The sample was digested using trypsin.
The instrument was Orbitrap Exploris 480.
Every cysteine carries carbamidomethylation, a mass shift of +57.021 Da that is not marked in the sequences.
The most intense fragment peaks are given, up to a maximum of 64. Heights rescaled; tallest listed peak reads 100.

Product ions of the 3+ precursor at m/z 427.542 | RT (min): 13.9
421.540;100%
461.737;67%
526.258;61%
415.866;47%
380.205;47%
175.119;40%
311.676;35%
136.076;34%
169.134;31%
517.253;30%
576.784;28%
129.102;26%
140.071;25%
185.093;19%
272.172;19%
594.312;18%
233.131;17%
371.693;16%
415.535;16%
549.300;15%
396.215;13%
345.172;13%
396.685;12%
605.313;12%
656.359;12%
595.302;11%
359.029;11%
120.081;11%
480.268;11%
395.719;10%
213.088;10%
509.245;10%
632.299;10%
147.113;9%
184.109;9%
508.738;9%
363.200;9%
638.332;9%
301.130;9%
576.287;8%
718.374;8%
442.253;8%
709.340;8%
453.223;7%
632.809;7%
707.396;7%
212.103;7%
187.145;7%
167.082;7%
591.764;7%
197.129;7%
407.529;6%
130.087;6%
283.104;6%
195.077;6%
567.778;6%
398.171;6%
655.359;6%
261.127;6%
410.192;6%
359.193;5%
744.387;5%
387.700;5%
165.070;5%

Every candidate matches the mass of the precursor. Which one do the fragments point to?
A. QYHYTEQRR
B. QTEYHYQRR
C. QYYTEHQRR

Choose B, QTEYHYQRR.

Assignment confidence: confident, 99%
Peak annotations:
136.076  immonium Y
175.119  y1
212.103  b2-H2O
213.088  b2-NH3
301.130  YH internal
311.676  y4^2+
371.693  y5-NH3^2+
380.205  y5^2+
421.540  parent-H2O^3+
442.253  y3-NH3
453.223  y6-NH3^2+
461.737  y6^2+
517.253  y7-H2O^2+
526.258  y7^2+
567.778  y8-H2O^2+
576.784  y8^2+
605.313  y4-NH3